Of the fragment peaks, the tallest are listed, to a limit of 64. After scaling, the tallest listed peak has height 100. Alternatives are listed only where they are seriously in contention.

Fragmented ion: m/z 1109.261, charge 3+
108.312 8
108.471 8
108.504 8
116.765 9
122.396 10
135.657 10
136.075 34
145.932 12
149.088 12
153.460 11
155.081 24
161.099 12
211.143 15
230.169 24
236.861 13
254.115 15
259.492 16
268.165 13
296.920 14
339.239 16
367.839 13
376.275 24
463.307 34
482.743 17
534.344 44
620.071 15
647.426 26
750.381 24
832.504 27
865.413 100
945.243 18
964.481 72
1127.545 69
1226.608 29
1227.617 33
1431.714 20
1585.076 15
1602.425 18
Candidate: [TMT6plex]-EDYLDVYVFGVGPLVNQENINALASK[TMT6plex]
Certainty: 90%
Not ruled out: none found
Modified residues: a TMT 6/10/11-plex tag on the N-terminus and a TMT 6/10/11-plex tag on K26
Monoisotopic mass: 3324.7648 Da
Intensity explained: 67%
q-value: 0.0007
Protein: Complement factor B (CFB, A0ABI7YSR0)
Peak identities:
136.075 imm(Y)
155.081 int(GP)
211.143 int(PL)
230.169 intact tag
268.165 int(GPL)
376.275 y1+
463.307 y2+
534.344 y3+
647.426 y4+
750.381 b4+
832.504 y6+
865.413 b5+
964.481 b6+
1127.545 b7+
1226.608 b8+
1227.617 b8+ M+1

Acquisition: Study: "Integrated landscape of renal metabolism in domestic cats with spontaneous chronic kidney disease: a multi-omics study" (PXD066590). Biological source: Felis catus. Sample conditions: material: kidney cortex. The digesting enzyme was trypsin. The mass spectrometer was Orbitrap Fusion Lumos.